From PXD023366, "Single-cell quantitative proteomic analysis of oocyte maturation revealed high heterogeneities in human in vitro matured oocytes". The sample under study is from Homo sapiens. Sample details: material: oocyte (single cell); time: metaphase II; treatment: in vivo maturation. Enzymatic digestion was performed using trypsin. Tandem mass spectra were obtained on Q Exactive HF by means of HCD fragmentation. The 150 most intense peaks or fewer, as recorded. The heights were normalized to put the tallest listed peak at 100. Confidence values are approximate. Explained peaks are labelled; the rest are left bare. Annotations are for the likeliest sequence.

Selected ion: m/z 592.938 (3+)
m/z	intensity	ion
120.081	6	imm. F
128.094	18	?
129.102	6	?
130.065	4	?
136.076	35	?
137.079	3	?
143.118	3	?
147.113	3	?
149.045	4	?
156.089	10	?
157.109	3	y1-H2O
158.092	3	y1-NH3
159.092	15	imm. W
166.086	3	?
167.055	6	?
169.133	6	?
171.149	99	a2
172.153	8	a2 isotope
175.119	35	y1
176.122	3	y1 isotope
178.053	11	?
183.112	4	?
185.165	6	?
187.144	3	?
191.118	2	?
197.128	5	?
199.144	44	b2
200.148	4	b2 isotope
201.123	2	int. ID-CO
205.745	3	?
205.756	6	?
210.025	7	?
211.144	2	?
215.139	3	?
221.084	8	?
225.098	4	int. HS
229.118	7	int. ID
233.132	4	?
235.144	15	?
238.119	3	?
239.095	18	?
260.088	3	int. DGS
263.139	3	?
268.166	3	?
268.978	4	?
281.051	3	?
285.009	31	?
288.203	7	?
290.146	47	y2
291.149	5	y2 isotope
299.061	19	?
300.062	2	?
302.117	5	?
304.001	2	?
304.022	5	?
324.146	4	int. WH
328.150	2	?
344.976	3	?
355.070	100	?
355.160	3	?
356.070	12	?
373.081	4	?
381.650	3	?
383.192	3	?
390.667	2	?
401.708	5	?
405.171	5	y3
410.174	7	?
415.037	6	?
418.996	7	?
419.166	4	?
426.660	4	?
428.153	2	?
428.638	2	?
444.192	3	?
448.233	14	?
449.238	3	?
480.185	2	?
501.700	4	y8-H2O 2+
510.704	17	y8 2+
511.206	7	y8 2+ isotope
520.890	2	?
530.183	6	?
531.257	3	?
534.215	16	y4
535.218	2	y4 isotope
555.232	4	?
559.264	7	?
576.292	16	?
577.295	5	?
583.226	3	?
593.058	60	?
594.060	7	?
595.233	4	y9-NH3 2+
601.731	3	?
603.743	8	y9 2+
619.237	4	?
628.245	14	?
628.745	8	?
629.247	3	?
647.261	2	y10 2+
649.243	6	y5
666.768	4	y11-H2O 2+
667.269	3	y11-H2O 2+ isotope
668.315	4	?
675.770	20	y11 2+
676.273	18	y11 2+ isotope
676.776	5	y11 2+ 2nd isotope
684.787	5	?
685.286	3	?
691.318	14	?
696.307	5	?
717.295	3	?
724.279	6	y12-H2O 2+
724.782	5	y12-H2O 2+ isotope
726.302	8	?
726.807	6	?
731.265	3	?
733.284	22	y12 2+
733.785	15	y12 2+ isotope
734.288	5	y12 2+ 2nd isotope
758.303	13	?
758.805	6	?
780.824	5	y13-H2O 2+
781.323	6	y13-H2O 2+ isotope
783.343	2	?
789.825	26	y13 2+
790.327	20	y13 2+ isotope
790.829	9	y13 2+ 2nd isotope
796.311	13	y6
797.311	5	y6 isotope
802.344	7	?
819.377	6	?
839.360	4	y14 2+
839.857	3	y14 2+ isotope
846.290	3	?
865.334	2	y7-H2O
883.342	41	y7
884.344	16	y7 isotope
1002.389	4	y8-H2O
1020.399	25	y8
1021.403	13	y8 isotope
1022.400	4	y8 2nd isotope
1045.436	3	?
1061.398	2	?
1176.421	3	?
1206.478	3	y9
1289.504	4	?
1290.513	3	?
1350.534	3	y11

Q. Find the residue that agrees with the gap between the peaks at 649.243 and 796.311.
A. A residue mass of 147.068, that of phenylalanine (F), matches the observed gap of 147.068.

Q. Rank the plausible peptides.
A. VVIDGSWHSFDEDDR - good, 90%

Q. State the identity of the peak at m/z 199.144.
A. m/z: 199.144 | Ion: b2 | Description: the first 2 residues (VV), charge 1+